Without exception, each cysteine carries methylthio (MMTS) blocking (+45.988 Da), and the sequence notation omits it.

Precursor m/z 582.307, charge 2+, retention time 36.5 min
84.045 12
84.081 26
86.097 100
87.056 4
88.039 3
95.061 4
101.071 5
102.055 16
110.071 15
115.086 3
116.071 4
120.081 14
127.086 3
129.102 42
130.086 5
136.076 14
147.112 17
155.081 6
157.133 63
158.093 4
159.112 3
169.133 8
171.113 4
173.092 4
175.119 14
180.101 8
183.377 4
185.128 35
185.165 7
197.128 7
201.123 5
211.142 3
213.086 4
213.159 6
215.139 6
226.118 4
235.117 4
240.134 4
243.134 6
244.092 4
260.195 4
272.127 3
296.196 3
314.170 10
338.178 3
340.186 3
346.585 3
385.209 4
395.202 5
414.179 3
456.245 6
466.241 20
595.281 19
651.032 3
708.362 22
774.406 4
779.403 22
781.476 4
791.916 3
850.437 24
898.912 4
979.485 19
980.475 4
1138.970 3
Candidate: ALEAALEAGYR (confidence 0.99)
Mods: none
Theoretical neutral mass: 1162.5982 Da
Intensity explained: 60%
Protein: Alcohol dehydrogenase [NADP(+)] (LOC103513597, A0A3Q0J6G8)
Position in protein: 9-19
Taxon: Diaphorina citri
Neutral mass: 1162.599 Da
Order not fixed by the main ion series: A1-L2
Peak assignments:
84.045 12 imm. E-H2O
84.081 26 ?
86.097 100 imm. L/I
87.056 4 ?
88.039 3 ?
95.061 4 ?
101.071 5 ?
102.055 16 imm. E
110.071 15 ?
115.086 3 ?
116.071 4 ?
120.081 14 ?
127.086 3 ?
129.102 42 ?
130.086 5 ?
136.076 14 imm. Y
147.112 17 ?
155.081 6 ?
157.133 63 a2
158.093 4 y1-NH3
159.112 3 ?
169.133 8 ?
171.113 4 ?
173.092 4 ?
175.119 14 y1
180.101 8 ?
183.377 4 ?
185.128 35 b2
185.165 7 ?
197.128 7 ?
201.123 5 ?
211.142 3 ?
213.086 4 ?
213.159 6 ?
215.139 6 internal LE-CO
226.118 4 ?
235.117 4 ?
240.134 4 ?
243.134 6 internal LE
244.092 4 ?
260.195 4 ?
272.127 3 ?
296.196 3 ?
314.170 10 b3
338.178 3 y2
340.186 3 ?
346.585 3 ?
385.209 4 b4
395.202 5 y3
414.179 3 ?
456.245 6 b5
466.241 20 y4
595.281 19 y5
651.032 3 ?
708.362 22 y6
774.406 4 ?
779.403 22 y7
781.476 4 ?
791.916 3 ?
850.437 24 y8
898.912 4 ?
979.485 19 y9
980.475 4 ?
1138.970 3 ?

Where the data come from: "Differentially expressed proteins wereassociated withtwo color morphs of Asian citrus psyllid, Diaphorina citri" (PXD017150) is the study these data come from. This one is from Diaphorina citri. The proteins had been digested by trypsin. The measurements were made on Q Exactive.